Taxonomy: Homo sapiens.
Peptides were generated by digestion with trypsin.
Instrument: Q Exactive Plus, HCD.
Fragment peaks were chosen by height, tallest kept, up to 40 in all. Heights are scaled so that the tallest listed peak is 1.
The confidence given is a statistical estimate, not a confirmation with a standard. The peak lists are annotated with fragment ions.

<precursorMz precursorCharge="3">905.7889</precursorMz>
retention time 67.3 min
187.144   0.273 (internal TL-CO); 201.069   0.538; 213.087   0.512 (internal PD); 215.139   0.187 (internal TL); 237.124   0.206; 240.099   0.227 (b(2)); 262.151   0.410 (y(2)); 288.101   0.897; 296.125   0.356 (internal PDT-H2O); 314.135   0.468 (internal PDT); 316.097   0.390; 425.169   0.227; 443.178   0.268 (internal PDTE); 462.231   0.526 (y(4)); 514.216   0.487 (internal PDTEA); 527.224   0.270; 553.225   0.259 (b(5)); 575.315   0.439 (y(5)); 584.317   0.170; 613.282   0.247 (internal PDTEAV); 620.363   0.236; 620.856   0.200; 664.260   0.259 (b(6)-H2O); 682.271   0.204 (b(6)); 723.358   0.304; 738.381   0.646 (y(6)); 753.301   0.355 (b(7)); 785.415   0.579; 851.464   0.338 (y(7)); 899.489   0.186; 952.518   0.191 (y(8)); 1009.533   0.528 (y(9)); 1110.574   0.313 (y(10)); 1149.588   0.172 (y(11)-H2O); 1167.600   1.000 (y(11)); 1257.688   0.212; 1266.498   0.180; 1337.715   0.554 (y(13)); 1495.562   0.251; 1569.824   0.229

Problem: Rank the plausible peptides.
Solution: [Gln->pyro-Glu]-QQPDTEAVLNGK[GG]GLGTGTLYIAESR, 0.99

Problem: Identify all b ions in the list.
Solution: b2, b5, b6 and b7.